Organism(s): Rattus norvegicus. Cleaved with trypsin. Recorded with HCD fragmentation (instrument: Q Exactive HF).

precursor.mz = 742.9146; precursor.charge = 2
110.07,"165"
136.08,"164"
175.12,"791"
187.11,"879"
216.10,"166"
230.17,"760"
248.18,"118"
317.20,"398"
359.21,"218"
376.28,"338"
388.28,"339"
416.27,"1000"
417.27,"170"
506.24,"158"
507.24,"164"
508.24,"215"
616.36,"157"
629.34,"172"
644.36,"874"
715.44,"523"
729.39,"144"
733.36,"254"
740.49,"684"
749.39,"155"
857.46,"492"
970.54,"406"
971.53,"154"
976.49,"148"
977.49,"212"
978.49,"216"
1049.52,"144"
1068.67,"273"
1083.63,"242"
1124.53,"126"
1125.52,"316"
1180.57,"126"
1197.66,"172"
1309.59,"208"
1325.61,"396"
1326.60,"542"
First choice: [TMT6plex]-LQEEQLLNTPA
How sure: very strong
Mods: a TMT 6/10/11-plex tag on the N-terminus
Calculated mass: 1483.8085 Da
Explained intensity: 22%
From protein: Xaa-Arg dipeptidase (Pm20d2, D4AAB5)
Location: 421-431
Neutral mass: 1483.815 Da
Residues whose order the peaks leave open: L1-Q5, P10-A11
Peaks accounted for: 187.11 y(2); 857.46 b(5); 970.54 b(6); 1083.63 b(7); 1197.66 b(8); 230.17 cleaved tag